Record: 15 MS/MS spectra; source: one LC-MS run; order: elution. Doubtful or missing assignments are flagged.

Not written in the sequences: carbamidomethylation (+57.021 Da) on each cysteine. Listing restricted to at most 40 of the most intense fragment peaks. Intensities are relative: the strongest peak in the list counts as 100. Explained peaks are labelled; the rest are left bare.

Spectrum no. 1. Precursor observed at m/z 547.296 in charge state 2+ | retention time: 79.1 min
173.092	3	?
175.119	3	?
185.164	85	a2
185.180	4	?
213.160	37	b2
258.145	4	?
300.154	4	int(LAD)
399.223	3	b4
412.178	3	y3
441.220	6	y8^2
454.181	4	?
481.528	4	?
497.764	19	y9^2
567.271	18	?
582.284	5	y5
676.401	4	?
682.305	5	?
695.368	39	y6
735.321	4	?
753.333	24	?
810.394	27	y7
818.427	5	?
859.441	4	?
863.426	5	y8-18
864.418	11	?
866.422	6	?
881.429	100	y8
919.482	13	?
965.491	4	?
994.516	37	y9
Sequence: VLADLAVNEK and a sodium ion in place of a proton (+21.982 Da), position not fixed by the fragments (strong)
Taxon: Pseudomonas aeruginosa

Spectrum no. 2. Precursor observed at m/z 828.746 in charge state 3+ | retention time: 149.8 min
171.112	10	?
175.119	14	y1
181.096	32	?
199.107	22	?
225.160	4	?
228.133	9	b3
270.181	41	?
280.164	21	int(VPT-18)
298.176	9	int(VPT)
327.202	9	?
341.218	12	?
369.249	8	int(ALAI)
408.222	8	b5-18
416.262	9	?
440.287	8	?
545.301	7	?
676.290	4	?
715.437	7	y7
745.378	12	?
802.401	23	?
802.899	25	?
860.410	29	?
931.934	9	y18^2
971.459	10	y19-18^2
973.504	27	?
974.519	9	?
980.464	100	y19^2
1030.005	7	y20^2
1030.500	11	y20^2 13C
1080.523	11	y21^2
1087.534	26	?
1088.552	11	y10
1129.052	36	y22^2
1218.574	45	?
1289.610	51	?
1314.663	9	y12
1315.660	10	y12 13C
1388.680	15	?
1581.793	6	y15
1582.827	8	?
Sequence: AGVPTVPGSDGPLPEDEETALAIAR with a sodium ion in place of a proton (+21.982 Da) (unlocalised) (weak)

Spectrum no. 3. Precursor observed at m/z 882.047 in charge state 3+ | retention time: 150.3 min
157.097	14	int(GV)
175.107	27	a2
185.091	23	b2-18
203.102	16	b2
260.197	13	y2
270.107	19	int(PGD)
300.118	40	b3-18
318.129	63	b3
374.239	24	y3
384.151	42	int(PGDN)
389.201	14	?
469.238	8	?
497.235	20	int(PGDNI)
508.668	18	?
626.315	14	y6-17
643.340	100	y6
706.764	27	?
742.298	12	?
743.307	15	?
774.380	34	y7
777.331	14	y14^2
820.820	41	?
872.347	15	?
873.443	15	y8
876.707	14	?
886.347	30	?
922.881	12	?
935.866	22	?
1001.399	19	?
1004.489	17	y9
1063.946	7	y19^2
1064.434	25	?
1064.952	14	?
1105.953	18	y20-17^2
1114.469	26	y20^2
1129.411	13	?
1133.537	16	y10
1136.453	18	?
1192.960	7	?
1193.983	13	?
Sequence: TTDVTGNCELPEGVEMVMPGDNIK + a calcium ion in place of two protons (+37.947 Da) (site open) (strong)
Taxon: Pseudomonas aeruginosa

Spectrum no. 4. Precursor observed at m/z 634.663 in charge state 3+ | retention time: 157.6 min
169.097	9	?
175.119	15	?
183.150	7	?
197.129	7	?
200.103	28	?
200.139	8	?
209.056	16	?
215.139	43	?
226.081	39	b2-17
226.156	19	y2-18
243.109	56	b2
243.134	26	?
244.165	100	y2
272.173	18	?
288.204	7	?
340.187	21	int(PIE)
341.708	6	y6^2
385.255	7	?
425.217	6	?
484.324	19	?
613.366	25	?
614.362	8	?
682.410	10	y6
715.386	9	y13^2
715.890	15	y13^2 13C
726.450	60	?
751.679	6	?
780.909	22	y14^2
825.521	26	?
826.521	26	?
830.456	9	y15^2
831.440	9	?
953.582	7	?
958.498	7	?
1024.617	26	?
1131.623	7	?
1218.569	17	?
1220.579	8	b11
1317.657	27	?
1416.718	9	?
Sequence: NQVMEGLLQANPIEVPK plus a sodium ion in place of a proton (+21.982 Da), site not determined (weak)

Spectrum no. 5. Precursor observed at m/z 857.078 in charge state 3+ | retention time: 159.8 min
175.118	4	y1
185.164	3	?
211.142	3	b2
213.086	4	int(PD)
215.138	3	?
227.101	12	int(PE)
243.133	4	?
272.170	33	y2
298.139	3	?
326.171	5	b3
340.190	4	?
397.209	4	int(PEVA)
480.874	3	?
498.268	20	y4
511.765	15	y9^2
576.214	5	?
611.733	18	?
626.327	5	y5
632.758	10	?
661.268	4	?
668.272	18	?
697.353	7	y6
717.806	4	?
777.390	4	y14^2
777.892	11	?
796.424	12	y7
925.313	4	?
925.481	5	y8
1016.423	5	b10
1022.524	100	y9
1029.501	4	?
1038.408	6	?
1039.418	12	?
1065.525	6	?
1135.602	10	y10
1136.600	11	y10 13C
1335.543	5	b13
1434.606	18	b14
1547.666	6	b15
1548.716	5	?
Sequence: IPDGDAQGFDPEAVLPEVAQPEPR with a sodium ion in place of a proton (+21.982 Da) (unlocalised) (strong)
Taxon: Pseudomonas aeruginosa

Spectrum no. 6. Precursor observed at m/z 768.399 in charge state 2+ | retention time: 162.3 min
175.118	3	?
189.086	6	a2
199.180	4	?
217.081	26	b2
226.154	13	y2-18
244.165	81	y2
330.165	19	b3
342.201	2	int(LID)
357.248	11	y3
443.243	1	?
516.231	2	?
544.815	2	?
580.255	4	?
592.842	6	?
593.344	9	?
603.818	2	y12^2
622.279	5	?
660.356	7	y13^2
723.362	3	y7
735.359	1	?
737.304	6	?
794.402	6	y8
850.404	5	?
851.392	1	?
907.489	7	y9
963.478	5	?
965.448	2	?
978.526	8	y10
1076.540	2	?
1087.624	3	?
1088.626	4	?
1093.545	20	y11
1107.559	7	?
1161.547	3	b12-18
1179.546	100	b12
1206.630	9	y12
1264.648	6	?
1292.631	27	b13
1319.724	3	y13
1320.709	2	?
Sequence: SELIDAIAASADIPK with a sodium ion in place of a proton (+21.982 Da); the site is not settled (strong)
Taxon: Pseudomonas aeruginosa

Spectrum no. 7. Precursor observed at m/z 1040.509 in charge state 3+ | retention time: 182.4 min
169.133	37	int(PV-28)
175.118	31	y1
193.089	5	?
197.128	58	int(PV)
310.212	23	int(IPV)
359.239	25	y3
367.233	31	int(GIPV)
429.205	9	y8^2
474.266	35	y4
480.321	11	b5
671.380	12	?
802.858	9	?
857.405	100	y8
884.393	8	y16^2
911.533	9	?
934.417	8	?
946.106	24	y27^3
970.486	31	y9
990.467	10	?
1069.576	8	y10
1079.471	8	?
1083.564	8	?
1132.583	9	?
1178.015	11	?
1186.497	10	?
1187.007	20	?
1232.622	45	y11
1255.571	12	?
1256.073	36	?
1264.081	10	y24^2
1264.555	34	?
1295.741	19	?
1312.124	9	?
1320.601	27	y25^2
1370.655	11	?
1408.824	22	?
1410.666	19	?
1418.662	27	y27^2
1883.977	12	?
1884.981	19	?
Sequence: LGIPVIGVVDTNSSPEGVDYVIPGNDDAIR plus a calcium ion in place of two protons (+37.947 Da), site not determined (weak)

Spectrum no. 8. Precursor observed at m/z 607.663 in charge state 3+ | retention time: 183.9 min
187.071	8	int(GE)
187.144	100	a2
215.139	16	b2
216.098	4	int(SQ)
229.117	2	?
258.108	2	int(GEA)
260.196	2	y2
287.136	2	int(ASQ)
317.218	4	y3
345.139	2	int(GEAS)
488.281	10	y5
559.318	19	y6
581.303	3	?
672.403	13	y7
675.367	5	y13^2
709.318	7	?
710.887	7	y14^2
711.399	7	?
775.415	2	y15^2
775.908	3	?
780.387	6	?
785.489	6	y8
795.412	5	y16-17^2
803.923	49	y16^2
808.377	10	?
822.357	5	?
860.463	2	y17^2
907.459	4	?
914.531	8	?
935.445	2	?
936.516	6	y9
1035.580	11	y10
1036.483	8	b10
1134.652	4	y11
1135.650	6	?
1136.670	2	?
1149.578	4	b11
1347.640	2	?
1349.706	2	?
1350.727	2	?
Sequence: TLGEASQVVELLAGNGLK plus a sodium ion in place of a proton (+21.982 Da), site not determined (strong)
Taxon: Pseudomonas aeruginosa

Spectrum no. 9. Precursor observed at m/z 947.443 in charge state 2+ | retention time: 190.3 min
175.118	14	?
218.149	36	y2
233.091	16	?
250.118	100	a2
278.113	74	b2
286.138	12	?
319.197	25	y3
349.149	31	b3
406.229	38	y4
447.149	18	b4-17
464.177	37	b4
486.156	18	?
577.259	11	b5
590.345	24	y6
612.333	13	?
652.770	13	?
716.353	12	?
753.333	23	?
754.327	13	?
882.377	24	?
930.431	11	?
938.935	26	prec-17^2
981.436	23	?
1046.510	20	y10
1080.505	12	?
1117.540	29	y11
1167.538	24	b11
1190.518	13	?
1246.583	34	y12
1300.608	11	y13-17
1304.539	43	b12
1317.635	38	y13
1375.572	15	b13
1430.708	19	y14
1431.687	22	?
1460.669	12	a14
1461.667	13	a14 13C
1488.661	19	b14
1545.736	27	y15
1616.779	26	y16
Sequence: NYADLAEATFADALSTAK, carrying a sodium ion in place of a proton (+21.982 Da) at an undetermined site (strong)
Taxon: Pseudomonas aeruginosa

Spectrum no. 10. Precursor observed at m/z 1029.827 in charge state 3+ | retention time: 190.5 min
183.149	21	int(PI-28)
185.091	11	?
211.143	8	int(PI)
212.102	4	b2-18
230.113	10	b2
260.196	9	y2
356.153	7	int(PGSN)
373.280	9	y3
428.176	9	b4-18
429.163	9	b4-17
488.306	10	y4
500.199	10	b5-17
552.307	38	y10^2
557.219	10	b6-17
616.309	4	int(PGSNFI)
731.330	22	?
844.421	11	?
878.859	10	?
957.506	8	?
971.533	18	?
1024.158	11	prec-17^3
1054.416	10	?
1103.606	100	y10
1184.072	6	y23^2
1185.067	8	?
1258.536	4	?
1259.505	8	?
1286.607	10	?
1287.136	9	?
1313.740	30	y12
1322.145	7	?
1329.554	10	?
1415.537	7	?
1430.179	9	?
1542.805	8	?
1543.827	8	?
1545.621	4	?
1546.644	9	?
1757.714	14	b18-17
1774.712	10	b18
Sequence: QTTDAGFGQSTCVGIGGDPIPGSNFIDILK and a sodium ion in place of a proton (+21.982 Da), position not fixed by the fragments (weak)

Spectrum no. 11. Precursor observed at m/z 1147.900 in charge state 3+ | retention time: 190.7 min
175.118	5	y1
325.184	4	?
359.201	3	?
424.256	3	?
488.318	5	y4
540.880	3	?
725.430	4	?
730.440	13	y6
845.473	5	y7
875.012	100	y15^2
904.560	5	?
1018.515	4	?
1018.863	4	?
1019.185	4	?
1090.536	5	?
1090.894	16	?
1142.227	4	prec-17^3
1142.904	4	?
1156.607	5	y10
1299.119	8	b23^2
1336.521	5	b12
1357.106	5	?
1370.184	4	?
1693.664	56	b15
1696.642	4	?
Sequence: GDSEPVVEEQEDEIDPILLRPVDDLELTVR and a sodium ion in place of a proton (+21.982 Da), position not fixed by the fragments (weak)

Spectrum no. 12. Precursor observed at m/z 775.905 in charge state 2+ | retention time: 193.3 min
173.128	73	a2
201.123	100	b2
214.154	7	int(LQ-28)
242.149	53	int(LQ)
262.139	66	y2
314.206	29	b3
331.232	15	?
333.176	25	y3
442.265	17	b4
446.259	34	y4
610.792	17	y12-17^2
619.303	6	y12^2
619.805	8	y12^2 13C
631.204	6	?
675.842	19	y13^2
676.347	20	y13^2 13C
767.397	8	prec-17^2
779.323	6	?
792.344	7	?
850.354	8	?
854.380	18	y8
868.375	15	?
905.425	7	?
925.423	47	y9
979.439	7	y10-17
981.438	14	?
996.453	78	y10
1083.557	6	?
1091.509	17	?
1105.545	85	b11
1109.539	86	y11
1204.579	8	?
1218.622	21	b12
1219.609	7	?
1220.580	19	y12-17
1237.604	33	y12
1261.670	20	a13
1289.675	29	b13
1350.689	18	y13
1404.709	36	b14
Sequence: SLLQLAAEAADLADK with a sodium ion in place of a proton (+21.982 Da); the site is not settled (strong)
Taxon: Pseudomonas aeruginosa

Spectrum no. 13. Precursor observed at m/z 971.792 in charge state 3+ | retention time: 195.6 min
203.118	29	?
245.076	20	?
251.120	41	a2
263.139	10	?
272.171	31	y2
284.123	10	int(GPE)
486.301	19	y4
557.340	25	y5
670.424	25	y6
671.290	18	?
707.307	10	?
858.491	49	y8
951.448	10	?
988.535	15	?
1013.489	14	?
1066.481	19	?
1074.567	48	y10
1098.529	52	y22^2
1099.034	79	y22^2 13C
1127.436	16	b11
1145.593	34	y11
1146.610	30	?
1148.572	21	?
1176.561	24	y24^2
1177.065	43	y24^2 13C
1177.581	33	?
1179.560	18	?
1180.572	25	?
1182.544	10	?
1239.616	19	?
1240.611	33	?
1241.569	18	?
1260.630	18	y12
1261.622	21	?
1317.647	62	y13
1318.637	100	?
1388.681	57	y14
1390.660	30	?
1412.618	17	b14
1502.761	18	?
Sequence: FMGPEGVGNSEITAIAGDASEGMLATLPR with a sodium ion in place of a proton (+21.982 Da); the site is not settled (strong)
Taxon: Pseudomonas aeruginosa

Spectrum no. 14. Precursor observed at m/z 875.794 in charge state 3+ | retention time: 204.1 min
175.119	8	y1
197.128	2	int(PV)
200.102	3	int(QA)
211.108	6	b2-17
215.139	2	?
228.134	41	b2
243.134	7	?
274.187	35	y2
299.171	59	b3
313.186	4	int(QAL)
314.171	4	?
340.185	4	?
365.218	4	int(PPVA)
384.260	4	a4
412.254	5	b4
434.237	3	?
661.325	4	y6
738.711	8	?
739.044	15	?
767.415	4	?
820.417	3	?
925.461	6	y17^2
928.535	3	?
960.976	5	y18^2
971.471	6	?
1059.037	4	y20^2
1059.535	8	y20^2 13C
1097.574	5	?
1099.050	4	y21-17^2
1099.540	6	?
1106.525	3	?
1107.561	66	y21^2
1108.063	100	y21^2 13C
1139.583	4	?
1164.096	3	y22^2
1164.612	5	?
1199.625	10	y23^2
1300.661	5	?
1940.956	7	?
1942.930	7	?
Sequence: VQALPPVAPELLAQAAEMLGNTDVR plus a sodium ion in place of a proton (+21.982 Da), site not determined (weak)

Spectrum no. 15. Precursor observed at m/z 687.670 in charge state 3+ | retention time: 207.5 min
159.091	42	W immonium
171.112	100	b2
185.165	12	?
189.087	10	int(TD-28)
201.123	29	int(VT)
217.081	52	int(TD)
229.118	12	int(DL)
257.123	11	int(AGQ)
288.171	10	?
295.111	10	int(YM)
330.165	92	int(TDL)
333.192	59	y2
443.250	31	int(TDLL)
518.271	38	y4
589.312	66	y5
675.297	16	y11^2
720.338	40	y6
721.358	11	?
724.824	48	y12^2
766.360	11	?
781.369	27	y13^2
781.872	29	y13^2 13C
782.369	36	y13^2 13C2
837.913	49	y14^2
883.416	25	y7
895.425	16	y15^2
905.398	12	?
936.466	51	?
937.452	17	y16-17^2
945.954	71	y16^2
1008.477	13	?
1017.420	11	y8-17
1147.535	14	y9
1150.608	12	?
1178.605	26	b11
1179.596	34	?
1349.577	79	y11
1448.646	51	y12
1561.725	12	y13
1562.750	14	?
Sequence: AVTDLLVSDLEYMAGQWK, carrying a sodium ion in place of a proton (+21.982 Da) at an undetermined site (strong)
Taxon: Pseudomonas aeruginosa

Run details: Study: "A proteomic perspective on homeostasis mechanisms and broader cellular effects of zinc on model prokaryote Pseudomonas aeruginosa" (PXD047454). The analysed material came from Pseudomonas aeruginosa PAO1. Proteomic study of how zinc availability affects Pseudomonas aeruginosa, comparing cultures grown in M9 minimal medium with or without 14.2 µM added Zn2+. Strain MPAO1 and a cntM knockout unable to make the zinc-complexing metabolite pseudopaline were used, with biological triplicates analysed by both DDA and DIA. The enzyme used for digestion was trypsin. Mass spectrometer: Q Exactive.